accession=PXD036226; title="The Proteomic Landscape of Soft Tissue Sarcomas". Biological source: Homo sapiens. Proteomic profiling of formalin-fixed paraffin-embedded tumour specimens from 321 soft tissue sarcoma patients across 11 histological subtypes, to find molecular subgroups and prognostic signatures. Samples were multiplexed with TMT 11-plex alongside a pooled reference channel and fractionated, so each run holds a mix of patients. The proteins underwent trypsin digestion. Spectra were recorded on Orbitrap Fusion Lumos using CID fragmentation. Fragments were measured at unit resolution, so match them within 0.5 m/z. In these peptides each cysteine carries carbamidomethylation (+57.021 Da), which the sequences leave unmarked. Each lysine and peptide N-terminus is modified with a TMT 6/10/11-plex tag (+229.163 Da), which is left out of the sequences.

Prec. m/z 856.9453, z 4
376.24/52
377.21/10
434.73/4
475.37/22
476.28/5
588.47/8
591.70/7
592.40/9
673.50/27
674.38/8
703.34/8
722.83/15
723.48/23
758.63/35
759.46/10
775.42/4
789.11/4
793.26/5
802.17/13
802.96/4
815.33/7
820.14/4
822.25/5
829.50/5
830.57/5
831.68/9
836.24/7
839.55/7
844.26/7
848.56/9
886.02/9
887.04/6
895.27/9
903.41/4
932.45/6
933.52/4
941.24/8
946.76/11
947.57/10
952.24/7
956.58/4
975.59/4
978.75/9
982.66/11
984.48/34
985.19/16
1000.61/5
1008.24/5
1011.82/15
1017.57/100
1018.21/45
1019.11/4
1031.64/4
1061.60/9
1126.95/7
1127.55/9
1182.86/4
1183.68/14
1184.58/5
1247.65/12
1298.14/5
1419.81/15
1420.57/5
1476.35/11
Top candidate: DHSVAESLNYVASWNMSMLQTQDLVK (99%)
PTMs: only the fixed ones; Chemical formula: C144[13C]8H240N36[15N]2O47S2; Monoisotopic mass: 3423.7209 Da; Error: +9.1 ppm; Bond coverage: 14 of 25; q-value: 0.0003; From protein: Delta(3,5)-Delta(2,4)-dienoyl-CoA isomerase, mitochondrial (ECH1, Q13011); Organism: Homo sapiens; Precursor neutral mass: 3423.752 Da
Ion assignments:
376.24/52 = y1
377.21/10 = y1 iso1
434.73/4 = b6 2+
475.37/22 = y2
476.28/5 = y2 iso1
588.47/8 = y3
591.70/7 = ?
592.40/9 = ?
673.50/27 = b10 2+
674.38/8 = ?
703.34/8 = y4
722.83/15 = b11 2+
723.48/23 = ?
758.63/35 = b12 2+
759.46/10 = ?
775.42/4 = ?
789.11/4 = ?
793.26/5 = ?
802.17/13 = b13 2+
802.96/4 = ?
815.33/7 = ?
820.14/4 = ?
822.25/5 = ?
829.50/5 = ?
830.57/5 = ?
831.68/9 = y5
836.24/7 = ?
839.55/7 = ?
844.26/7 = ?
848.56/9 = ?
886.02/9 = b14-H2O 2+
887.04/6 = ?
895.27/9 = b14 2+
903.41/4 = ?
932.45/6 = y6
933.52/4 = y6 iso1
941.24/8 = ?
946.76/11 = ?
947.57/10 = ?
952.24/7 = b15 2+
956.58/4 = ?
975.59/4 = ?
978.75/9 = ?
982.66/11 = ?
984.48/34 = ?
985.19/16 = ?
1000.61/5 = ?
1008.24/5 = ?
1011.82/15 = ?
1017.57/100 = b16 2+
1018.21/45 = ?
1019.11/4 = ?
1031.64/4 = y16-H2O 2+
1061.60/9 = ?
1126.95/7 = ?
1127.55/9 = ?
1182.86/4 = ?
1183.68/14 = ?
1184.58/5 = ?
1247.65/12 = ?
1298.14/5 = ?
1419.81/15 = ?
1420.57/5 = ?
1476.35/11 = ?